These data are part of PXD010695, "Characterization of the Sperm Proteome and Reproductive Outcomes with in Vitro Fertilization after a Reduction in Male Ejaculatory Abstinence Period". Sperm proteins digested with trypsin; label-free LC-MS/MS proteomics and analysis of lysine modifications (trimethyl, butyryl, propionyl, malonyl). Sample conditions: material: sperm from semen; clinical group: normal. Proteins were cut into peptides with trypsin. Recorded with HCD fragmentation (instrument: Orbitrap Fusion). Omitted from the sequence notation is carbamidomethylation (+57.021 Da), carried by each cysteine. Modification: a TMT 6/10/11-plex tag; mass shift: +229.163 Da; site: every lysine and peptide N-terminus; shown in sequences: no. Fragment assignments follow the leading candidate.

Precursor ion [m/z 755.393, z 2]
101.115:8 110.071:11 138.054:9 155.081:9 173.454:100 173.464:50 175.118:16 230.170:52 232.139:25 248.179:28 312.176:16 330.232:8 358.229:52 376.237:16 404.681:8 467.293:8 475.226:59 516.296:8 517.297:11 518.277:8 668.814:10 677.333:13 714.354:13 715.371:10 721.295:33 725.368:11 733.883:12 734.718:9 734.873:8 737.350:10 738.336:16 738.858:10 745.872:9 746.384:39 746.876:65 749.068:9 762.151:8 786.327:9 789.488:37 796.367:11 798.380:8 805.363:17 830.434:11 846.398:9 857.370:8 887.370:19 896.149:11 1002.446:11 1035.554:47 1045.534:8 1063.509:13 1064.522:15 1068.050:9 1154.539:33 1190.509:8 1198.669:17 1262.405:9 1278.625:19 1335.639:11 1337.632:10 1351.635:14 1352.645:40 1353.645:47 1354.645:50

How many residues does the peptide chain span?
Length: 9 residues.

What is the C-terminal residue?
That is arginine (R).

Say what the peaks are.
175.118 = y1, 232.139 = y2, 475.226 = y4, 721.295 = y6, 789.488 = b3, 1035.554 = b5, 518.277 = b5^2, 1278.625 = b7, 1335.639 = b8, 746.384 = parent-H2O^2, 746.876 = parent-NH3^2, 230.170 = tag ion

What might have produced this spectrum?
SKDMDNEGR
Match confidence: 85%

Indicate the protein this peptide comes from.
Coiled-coil domain-containing protein 116 (CCDC116, Q8IYX3), residues 578 to 586.